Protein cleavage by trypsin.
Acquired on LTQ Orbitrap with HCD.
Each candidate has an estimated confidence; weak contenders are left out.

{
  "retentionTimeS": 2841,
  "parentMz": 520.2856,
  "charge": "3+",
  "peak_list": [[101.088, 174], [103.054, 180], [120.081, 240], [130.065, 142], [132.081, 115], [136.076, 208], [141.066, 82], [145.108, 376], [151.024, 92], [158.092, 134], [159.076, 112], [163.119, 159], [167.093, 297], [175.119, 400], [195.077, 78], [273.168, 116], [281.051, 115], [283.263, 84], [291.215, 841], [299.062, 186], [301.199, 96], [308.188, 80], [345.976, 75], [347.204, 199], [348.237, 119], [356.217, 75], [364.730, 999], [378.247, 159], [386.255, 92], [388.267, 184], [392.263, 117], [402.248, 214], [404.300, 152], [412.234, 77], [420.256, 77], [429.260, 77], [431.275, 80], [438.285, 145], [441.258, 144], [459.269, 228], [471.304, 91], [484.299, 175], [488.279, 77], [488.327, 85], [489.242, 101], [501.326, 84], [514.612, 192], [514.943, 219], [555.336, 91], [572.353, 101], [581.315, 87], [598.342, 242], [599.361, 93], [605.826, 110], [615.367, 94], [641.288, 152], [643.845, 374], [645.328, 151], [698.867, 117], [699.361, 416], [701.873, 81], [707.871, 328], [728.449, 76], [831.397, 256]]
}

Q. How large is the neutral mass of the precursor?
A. It comes to 1557.835 Da, via (m/z − 1.00728) × 3.

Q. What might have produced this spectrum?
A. [+144.1021]-QSVE[+57.0215]ADINGLRR - very likely, 90%

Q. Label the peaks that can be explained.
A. 145.108 whole tag, 158.092 y1-NH3, 175.119 y1, 273.168 b1, 308.188 y5++, 356.217 y6-NH3++, 364.730 y6++, 431.275 a3, 441.258 b3-H2O, 459.269 b3, 484.299 y4-NH3, 501.326 y4, 514.612 precursor-NH3+++, 514.943 precursor-NH3+++ isotope, 598.342 y5-NH3, 615.367 y5, 643.845 y11++, 645.328 b4, 728.449 y6, 831.397 b6

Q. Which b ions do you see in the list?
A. b1, b3, b4 and b6.

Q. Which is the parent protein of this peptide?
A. Keratin, type I cytoskeletal 27 (KRT27, Q7Z3Y8), residues 185 to 196; the same sequence is also encoded elsewhere (other genes: 2).

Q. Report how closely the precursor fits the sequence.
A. m/z calculated: 520.2854. Resulting error: +0.3 ppm.

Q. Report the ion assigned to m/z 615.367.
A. The identity of the m/z 615.367 peak is y5: the last 5 residues (NGLRR), charge 1+.